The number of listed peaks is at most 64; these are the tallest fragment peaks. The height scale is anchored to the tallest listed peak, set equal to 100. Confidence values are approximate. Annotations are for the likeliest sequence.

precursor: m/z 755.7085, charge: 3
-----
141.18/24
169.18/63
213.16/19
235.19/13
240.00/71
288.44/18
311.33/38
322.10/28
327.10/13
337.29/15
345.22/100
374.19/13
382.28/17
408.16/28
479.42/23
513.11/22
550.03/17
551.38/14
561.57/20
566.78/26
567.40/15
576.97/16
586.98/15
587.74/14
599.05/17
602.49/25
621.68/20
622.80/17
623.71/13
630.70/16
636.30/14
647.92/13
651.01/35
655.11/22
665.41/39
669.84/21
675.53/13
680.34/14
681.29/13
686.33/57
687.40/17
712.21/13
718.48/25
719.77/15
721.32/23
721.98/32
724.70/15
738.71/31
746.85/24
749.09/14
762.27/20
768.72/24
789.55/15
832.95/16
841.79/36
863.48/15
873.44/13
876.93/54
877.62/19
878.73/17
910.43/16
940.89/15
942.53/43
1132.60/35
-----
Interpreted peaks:
345.22  y(4)
513.11  y(6)
311.33  b(3)
789.55  b(7)
1132.60  b(10)
566.78  b(10)^2
651.01  b(12)^2
686.33  b(13)^2
721.98  b(14)^2
841.79  b(17)^2
876.93  b(18)^2
327.10  y(4)-H2O
Ranked matches:
* RPGM[Oxidation]PSFSQQPAAAPAAAPAPAAS	90%
Formula: C98H153N29O31S
Monoisotopic mass: 2264.1008 Da
Backbone bonds with an ion: 9 of 23
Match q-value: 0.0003
Protein: Small ribosomal subunit protein bS21 (rpsU, A0A2N9ALY4)
Protein positions: 85-108
Organism: Methylorubrum extorquens
Neutral mass: 2264.104 Da
Residues whose order the peaks leave open: R1-G3, M4-F7, S8-Q10, P11-A12, P15-A17, P19-A20, P21-S24

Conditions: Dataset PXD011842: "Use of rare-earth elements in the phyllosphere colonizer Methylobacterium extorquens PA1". This sample is of Methylorubrum extorquens PA1 origin. Recorded for this sample: strain: PA1; material: bacterial cells. The digestion used trypsin. The peptide ions were fragmented by HCD; the mass spectrometer was Orbitrap Fusion. Fragments were measured at unit resolution, so match them within 0.5 m/z.